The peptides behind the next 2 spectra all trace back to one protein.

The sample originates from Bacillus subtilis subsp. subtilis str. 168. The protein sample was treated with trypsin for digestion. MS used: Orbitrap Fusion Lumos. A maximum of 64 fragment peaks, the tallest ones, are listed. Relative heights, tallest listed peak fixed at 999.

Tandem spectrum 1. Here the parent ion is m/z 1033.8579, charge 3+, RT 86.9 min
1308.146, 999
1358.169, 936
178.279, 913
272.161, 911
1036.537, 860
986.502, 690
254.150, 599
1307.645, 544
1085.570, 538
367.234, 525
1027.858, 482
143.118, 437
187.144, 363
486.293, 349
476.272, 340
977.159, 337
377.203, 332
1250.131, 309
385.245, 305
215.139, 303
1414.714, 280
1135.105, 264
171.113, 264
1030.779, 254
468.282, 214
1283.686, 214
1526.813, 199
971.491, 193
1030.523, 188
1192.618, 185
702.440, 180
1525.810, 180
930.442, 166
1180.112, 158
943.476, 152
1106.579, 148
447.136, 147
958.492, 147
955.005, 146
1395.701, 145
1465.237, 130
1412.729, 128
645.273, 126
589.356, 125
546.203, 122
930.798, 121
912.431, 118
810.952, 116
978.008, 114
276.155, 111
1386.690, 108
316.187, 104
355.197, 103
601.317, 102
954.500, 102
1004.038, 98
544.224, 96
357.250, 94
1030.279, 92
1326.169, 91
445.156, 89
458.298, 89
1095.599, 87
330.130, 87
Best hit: GITLTDDDVVVGM[+15.9949]EILEEESHVLIVTEK
Assignment confidence: 99%
Assigned peaks: a(2) (143.118); b(2) (171.113); int. IT-CO (187.144); int. IT (215.139); b(3)-H2O (254.150); b(3) (272.161); y(2) (276.155); int. TLT (316.187); int. DDV (330.130); a(4) (357.250); b(4)-H2O (367.234); y(3) (377.203); b(4) (385.245); int. DDDV (445.156); int. TDDD (447.136); a(5) (458.298); b(5)-H2O (468.282); y(4) (476.272); b(5) (486.293); y(5) (589.356); b(6) (601.317); y(6) (702.440); y(14)-H2O 2+ (810.952); b(9)-H2O (912.431); b(9) (930.442); y(25) 3+ (943.476); y(17)-CH4SO 2+ (954.500); y(17)-CH4SO 2+ M+1 (955.005); y(26) 3+ (977.159); y(17) 2+ (986.502); precursor-H2O 3+ (1027.858); y(19) 2+ (1085.570); y(20) 2+ (1135.105); y(21) 2+ (1192.618); y(22) 2+ (1250.131); y(11) (1283.686); y(23) 2+ (1307.645); y(23) 2+ M+1 (1308.146); y(24)-CH4SO 2+ (1326.169); y(24) 2+ (1358.169); y(12)-NH3 (1395.701); y(12) (1412.729); y(25) 2+ (1414.714); y(26) 2+ (1465.237); y(13) (1525.810); y(13) M+1 (1526.813)

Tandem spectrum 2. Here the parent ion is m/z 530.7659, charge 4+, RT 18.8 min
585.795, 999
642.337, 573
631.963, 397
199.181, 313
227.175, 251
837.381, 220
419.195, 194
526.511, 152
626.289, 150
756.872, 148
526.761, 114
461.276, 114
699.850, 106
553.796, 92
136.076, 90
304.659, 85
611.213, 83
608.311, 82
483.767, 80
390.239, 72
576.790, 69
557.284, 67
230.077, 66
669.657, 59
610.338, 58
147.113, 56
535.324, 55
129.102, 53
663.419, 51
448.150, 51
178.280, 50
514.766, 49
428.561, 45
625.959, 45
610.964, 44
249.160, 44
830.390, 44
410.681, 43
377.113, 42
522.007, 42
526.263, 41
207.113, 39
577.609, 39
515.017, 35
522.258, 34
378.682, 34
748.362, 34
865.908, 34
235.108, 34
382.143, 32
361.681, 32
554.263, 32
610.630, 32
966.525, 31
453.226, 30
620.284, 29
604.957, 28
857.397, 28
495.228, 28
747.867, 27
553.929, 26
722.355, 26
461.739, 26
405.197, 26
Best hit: ILYAM[+15.9949]NDLGM[+15.9949]TSDKPYKK
Assignment confidence: 99%
Assigned peaks: y(1)-H2O (129.102); imm. Y (136.076); y(1) (147.113); a(2) (199.181); int. YA-CO (207.113); b(2) (227.175); int. ND (230.077); int. YA (235.108); int. M[+15.9949]ND (377.113); int. YAM[+15.9949] (382.143); b(3) (390.239); int. LGM[+15.9949]T (419.195); y(11) 3+ (428.561); int. AM[+15.9949]ND (448.150); b(4) (461.276); y(8) 2+ (483.767); int. LYAM[+15.9949] (495.228); precursor-CH4SO 4+ (514.766); precursor-CH4SO 4+ M+1 (515.017); precursor-H2O 4+ (526.263); precursor-NH3 4+ (526.511); precursor-NH3 4+ M+1 (526.761); y(4) (535.324); y(10)-CH4SO 2+ (553.796); y(14) 3+ (553.929); y(14) 3+ M+1 (554.263); y(9) 2+ (557.284); y(10)-H2O 2+ (576.790); y(15) 3+ (577.609); y(10) 2+ (585.795); b(5) (608.311); y(11)-CH4SO 2+ (610.338); y(16) 3+ (631.963); y(11) 2+ (642.337); y(5) (663.419); y(17) 3+ (669.657); y(12) 2+ (699.850); b(6) (722.355); y(13)-H2O 2+ (747.867); y(13)-NH3 2+ (748.362); y(13) 2+ (756.872); y(14) 2+ (830.390); b(7) (837.381); y(15)-NH3 2+ (857.397); y(15) 2+ (865.908); y(8) (966.525)

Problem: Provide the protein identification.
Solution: DNA gyrase subunit A (gyrA, P05653).

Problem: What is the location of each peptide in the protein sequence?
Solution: ILYAMNDLGMTSDKPYKK (49-66), GITLTDDDVVVGMEILEEESHVLIVTEK (690-717).

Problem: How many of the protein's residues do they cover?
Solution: The coverage comes to 46 of 821 residues, or 6%.